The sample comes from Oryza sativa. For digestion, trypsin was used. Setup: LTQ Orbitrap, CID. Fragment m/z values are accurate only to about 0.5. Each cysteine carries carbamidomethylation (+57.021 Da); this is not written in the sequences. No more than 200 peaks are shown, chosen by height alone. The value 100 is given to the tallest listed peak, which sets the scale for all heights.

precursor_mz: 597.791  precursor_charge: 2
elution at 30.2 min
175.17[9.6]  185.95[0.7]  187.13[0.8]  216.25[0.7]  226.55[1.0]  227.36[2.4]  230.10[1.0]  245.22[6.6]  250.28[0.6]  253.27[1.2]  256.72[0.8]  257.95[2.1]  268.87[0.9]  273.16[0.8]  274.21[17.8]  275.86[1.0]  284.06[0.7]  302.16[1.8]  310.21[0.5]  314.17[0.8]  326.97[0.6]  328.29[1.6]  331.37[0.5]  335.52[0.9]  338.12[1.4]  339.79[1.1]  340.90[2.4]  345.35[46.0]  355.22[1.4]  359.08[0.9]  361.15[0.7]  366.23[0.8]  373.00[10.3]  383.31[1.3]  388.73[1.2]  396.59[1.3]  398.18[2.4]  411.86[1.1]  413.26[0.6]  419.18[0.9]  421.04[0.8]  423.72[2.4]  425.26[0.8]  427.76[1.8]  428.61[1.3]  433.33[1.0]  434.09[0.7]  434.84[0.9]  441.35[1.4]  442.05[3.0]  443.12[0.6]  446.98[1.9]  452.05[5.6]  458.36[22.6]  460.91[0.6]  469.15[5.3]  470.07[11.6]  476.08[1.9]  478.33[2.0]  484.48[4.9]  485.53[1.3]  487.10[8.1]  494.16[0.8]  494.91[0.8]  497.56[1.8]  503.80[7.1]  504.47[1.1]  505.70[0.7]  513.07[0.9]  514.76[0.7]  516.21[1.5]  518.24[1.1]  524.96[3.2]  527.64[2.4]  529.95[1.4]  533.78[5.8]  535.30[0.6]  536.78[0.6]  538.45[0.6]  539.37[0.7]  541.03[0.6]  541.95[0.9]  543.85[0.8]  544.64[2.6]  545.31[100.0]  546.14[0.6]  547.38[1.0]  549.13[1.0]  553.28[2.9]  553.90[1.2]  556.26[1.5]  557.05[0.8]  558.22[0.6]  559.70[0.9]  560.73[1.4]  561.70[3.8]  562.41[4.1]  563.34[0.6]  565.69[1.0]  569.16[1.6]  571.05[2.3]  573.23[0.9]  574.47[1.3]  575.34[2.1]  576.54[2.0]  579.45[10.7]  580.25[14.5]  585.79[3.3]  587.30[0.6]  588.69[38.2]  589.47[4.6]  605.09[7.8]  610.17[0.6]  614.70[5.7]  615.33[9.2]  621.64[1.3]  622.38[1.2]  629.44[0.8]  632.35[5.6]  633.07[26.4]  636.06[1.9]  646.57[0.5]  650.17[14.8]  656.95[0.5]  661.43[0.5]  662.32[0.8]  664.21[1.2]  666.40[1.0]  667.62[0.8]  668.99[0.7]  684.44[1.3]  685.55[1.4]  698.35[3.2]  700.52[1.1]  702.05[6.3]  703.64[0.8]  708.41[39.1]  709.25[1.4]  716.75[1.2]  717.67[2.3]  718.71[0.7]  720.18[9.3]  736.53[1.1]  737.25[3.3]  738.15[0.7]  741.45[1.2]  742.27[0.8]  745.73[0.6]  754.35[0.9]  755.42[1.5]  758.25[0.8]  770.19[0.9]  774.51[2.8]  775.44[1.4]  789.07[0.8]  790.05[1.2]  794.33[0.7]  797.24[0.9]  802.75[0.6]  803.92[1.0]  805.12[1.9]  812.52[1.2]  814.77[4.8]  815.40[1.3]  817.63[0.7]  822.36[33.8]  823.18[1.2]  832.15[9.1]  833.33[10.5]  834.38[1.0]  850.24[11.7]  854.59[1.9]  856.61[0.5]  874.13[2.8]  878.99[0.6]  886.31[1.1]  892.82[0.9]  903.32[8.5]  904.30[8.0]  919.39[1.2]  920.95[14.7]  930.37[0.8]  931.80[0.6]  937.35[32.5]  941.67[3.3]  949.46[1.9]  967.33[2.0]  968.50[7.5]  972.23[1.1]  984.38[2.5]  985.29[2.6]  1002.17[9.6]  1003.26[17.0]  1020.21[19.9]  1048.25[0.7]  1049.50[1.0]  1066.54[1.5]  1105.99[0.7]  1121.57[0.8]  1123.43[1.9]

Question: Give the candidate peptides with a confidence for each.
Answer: AGEDNYSLAVR
Assignment confidence: 0.99

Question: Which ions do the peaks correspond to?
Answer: 545.31 y5, 345.35 y3, 708.41 y6, 588.69 prec-H2O 2+, 822.36 y7, 937.35 y8, 633.07 b6-NH3, 458.36 y4, 1020.21 b10, 274.21 y2, 1003.26 b10-NH3, 650.17 b6, 850.24 b8, 470.07 b5-NH3, 833.33 b8-NH3, 373.00 b4, 175.17 y1, 720.18 b7-NH3, 832.15 b8-H2O, 903.32 b9-H2O, 487.10 b5, 533.78 y9 2+, 562.41 y10 2+, 737.25 b7, 257.95 b3, 709.25 y6 isotope, 823.18 y7 isotope, 834.38 b8-NH3 isotope, 738.15 b7 isotope, 546.14 y5 isotope

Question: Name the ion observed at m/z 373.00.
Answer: What appears at m/z 373.00 is b4, namely the first 4 residues (AGED), charge 1+.